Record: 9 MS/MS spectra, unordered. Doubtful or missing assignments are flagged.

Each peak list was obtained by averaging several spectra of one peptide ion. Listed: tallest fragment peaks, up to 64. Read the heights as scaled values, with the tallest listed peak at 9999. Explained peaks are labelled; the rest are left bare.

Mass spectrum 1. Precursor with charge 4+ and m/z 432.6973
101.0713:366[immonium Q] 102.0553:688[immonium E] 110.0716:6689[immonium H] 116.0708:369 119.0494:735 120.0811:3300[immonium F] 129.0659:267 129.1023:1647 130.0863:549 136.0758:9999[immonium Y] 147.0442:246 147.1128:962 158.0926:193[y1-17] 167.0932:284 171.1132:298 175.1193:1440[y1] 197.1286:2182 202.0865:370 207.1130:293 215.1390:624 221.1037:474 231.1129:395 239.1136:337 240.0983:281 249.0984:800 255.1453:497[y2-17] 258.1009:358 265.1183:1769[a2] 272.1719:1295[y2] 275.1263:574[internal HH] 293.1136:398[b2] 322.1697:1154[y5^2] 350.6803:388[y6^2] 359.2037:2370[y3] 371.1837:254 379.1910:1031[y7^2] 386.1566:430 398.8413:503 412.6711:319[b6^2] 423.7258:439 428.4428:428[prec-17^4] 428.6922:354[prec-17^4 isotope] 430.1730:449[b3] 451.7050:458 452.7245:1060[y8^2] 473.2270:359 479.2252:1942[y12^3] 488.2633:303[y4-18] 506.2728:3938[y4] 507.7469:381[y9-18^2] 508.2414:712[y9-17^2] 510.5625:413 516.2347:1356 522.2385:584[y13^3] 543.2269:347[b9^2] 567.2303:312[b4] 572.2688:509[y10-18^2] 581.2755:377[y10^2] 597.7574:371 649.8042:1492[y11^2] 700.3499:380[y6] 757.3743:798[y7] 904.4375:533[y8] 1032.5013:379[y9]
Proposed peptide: YEHHEQFGGHFSPR
P(correct): 0.99
Stretches of unproven order: none

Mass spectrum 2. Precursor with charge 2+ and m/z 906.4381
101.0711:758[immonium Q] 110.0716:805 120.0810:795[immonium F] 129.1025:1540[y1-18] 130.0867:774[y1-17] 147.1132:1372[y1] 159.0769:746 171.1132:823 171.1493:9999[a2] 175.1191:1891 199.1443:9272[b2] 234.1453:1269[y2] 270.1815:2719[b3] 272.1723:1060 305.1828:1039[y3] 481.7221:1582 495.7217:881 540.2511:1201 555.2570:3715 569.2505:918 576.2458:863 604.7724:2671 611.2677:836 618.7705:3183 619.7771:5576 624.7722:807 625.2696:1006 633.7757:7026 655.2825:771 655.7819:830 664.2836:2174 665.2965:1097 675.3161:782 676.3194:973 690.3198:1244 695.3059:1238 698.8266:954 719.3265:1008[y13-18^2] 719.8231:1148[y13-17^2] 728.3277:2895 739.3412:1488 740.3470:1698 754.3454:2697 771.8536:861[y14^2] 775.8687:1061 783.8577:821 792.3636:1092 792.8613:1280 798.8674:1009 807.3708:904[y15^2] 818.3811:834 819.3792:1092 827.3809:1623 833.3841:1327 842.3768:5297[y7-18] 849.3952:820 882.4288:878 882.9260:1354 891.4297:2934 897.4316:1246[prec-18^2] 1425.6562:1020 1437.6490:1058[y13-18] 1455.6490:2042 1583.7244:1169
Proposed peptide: VVASPGQGQQFEIQASK, carrying a potassium ion in place of a proton (+37.956 Da) at an undetermined site
P(correct): 0.90
Protein match: Asparagine--tRNA ligase (asnS, P0A8M0)

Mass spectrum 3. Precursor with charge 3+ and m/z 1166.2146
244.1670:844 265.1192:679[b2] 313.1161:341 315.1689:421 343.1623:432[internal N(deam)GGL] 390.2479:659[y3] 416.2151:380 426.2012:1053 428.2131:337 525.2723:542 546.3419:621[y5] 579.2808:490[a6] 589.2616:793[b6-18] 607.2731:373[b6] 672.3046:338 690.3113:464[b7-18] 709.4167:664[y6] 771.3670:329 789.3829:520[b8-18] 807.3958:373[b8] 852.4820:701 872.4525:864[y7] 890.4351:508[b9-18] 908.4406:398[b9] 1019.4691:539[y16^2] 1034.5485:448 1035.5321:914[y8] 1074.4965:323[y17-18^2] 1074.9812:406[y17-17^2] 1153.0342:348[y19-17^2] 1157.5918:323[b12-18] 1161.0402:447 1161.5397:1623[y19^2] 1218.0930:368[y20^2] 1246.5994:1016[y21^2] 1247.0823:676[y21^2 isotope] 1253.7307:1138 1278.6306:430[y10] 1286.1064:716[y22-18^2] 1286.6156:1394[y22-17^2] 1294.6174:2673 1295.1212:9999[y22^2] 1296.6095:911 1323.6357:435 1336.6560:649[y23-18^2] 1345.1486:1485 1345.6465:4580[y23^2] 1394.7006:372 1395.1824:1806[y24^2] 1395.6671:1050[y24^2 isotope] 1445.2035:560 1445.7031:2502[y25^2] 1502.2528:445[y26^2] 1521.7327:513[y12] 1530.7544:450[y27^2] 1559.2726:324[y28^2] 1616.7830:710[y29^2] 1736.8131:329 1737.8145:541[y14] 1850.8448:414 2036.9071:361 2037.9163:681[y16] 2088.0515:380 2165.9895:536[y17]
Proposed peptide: YTN(deam)GGLTVTPGIGVQWNSEN(deam)QNEYYYGVSRK
P(correct): 0.75
Could also be: YTN(deam)GGLTVTPGIGVQWNSENQ(deam)NEYYYGVSRK [0.10]; YTN(deam)GGLTVTPGIGVQWN(deam)SENQNEYYYGVSRK [0.10]; YTN(deam)GGLTVTPGIGVQWNSENQN(deam)EYYYGVSRK [0.05]
Localization is not certain.
Protein match: MltA-interacting protein (mipA, P0A908)

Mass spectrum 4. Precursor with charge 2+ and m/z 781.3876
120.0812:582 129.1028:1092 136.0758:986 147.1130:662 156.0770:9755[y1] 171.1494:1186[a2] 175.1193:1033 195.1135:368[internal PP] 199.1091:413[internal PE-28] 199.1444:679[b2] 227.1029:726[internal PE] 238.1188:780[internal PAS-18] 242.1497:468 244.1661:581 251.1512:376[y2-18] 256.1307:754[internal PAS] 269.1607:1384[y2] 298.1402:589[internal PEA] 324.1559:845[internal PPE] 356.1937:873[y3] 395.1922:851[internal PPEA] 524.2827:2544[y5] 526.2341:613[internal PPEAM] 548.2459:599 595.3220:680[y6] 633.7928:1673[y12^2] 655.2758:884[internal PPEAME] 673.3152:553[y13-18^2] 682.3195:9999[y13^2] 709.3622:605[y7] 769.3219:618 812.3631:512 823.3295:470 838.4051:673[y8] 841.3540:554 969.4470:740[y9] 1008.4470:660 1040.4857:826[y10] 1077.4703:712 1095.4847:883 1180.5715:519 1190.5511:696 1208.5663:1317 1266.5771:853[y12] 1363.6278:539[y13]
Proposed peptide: VVPPEAMENAPASLH
P(correct): 0.99
Protein match: Probable pyruvate-flavodoxin oxidoreductase (ydbK, P52647) | Stretches of unproven order: P4-E5, P11-A12

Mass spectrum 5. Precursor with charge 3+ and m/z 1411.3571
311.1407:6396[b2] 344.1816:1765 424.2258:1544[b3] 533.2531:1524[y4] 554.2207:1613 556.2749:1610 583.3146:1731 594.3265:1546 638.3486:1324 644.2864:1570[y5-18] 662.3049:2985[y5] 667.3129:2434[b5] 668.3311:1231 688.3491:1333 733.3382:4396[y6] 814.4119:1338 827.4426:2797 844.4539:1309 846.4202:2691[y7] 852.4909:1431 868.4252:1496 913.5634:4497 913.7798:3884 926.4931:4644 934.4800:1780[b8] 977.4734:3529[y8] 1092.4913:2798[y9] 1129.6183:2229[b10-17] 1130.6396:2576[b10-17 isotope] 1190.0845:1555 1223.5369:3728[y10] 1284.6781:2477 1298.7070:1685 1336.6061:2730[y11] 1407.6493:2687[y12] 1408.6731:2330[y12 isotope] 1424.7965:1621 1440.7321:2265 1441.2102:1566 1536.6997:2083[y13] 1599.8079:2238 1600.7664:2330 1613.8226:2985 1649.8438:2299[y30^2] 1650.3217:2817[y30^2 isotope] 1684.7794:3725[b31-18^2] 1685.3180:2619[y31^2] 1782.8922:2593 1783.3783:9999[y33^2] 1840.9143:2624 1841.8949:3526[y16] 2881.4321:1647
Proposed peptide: YFIDQPVAVLSNN(deam)RPAGYLLSASAFEALMDMLAEQEEK
P(correct): 0.45
Could also be: YFIDQPVAVLSN(deam)NRPAGYLLSASAFEALMDMLAEQEEK [0.45]
Localization is not certain.
Protein match: Antitoxin YafN (yafN, Q47156)

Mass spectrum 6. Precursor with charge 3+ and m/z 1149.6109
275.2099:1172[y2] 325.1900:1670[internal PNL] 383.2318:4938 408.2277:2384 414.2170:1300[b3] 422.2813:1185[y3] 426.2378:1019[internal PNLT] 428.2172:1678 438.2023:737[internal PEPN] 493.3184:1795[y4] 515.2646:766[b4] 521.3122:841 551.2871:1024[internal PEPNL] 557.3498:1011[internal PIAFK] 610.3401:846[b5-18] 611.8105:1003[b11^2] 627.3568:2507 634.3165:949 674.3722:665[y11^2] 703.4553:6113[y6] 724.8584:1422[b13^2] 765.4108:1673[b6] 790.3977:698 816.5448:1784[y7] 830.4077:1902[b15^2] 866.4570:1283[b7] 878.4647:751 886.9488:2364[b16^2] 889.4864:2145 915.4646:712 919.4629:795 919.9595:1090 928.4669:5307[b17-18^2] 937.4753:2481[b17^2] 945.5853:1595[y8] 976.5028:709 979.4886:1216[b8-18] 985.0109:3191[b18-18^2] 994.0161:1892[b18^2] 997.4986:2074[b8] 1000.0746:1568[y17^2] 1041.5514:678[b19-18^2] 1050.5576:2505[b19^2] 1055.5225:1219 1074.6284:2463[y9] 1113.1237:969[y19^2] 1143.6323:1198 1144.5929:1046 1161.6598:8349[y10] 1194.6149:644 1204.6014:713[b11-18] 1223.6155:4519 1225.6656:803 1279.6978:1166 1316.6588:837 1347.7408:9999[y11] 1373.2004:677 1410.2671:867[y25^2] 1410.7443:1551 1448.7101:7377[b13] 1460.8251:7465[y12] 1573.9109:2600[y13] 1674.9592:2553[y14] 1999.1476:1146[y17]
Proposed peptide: YLHTLHTMGPAPEPNLTILWSEELPIAFKK
P(correct): 0.99
Protein match: PFL-like enzyme TdcE (tdcE, P42632) | Stretches of unproven order: Y1-H3, G9-A11, P12-E13, P14-N15, P25-I26

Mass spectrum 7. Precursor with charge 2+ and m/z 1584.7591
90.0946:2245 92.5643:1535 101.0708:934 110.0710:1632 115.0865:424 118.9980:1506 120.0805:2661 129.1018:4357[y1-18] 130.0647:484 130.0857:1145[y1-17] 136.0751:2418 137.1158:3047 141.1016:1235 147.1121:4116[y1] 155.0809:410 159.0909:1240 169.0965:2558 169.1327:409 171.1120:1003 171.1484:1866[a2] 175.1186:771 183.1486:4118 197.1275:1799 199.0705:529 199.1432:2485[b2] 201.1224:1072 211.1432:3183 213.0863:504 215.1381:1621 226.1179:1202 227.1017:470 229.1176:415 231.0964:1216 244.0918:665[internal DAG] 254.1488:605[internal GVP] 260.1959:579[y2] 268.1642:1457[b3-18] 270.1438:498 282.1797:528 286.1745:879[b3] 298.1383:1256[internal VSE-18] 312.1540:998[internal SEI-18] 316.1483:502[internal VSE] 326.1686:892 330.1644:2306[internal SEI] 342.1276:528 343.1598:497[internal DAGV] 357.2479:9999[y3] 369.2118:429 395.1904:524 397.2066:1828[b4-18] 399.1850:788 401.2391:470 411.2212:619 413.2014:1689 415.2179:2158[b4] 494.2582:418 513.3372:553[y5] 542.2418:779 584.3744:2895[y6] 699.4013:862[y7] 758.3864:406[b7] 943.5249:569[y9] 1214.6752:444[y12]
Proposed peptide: VVSEITESN(deam)GSSSMASVC(cam)GASLALMDAGVPIK
P(correct): 0.90
Protein match: Polyribonucleotide nucleotidyltransferase (pnp, P05055) | Stretches of unproven order: I5-E7, S8-A20, S21-A23, L24-M25, G28-V29

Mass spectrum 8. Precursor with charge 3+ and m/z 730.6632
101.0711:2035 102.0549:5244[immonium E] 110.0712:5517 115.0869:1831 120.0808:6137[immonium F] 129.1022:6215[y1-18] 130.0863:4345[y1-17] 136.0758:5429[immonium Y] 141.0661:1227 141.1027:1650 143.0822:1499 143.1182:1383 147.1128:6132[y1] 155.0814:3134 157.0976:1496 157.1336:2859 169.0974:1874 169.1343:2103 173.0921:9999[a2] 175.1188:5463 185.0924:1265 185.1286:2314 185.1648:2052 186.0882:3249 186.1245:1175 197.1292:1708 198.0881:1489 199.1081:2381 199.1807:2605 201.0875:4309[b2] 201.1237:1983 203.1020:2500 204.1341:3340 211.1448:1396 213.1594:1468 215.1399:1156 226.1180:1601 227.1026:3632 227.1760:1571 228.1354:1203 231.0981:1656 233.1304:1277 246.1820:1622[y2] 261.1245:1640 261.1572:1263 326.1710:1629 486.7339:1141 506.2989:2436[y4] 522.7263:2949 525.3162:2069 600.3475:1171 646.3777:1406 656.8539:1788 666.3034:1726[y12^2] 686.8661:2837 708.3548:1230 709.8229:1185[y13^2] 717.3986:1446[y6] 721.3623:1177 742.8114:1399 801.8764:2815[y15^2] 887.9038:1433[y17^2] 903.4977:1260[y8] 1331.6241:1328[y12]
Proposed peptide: AEGGTGDAISGFEGSVPNPYVK with a potassium ion in place of a proton (+37.956 Da) (unlocalised)
P(correct): 0.90
Protein match: 6-phospho-beta-glucosidase BglA (bglA, Q46829)

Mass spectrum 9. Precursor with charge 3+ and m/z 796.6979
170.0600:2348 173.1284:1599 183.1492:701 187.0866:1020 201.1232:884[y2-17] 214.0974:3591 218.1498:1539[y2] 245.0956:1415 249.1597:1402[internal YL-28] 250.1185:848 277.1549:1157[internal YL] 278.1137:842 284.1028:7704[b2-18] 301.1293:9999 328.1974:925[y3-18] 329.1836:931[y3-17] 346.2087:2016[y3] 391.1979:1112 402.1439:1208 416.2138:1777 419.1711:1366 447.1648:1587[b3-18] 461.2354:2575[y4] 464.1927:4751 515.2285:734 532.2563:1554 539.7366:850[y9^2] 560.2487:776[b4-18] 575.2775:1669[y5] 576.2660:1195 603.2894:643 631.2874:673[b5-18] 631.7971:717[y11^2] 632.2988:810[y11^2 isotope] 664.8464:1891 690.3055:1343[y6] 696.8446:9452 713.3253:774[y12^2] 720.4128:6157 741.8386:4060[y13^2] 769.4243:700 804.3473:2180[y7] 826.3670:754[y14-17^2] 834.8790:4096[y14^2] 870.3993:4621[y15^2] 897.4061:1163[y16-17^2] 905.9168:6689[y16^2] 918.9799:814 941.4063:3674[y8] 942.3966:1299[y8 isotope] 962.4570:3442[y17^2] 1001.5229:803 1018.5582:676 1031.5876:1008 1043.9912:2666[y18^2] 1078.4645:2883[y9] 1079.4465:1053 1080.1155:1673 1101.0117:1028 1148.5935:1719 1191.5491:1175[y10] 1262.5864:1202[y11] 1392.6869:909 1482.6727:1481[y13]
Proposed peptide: WN(deam)YLAAWGYALHHNN(deam)NDQAK
P(correct): 0.55
Could also be: WN(deam)YLAAWGYALHHNNN(deam)DQAK [0.40]
Localization is not certain.
Protein match: Sulfate-binding protein (sbp, P0AG78)

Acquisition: The sample was obtained from Escherichia coli. Dissociation method: HCD.